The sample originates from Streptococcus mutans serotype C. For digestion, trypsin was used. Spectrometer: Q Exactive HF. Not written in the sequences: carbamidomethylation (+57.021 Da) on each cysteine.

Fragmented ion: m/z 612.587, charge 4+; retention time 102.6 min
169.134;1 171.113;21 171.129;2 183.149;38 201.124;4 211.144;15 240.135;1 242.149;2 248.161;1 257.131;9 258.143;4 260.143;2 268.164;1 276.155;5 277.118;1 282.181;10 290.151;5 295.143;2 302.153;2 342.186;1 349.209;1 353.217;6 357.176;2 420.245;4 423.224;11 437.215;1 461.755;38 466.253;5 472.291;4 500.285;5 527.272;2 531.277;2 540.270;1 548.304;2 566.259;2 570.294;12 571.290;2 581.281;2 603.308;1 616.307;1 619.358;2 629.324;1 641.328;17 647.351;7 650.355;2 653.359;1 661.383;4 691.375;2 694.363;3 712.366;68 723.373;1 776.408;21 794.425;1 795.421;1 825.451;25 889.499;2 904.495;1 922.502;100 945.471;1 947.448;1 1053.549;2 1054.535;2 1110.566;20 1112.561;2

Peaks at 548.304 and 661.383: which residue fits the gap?
Observed 113.079, residue mass 113.084, matched to leucine or isoleucine (L/I).

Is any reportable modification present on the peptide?
Yes, it has oxidation on M12.

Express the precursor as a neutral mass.
The neutral mass is 2446.319 Da, from (m/z − 1.00728) × 4.

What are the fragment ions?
{"248.161": "y2+", "349.209": "y3+", "420.245": "y4+", "548.304": "y5+", "661.383": "y6+", "776.408": "y7+", "889.499": "y8+", "260.143": "b2+", "616.307": "b5+", "723.373": "b12++", "531.277": "y5-NH3+", "794.425": "y14-H2O++", "712.366": "b6-NH3+", "825.451": "b7-NH3+", "357.176": "int IQD"}

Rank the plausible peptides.
MKIQDLLNKDVM[Oxidation]LLDLQATTK 0.98

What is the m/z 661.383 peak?
The peak at m/z 661.383 comes from y6+, that is, the last 6 residues (LQATTK), charge 1+.

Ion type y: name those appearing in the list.
y2, y3, y4, y5, y6, y7 and y8.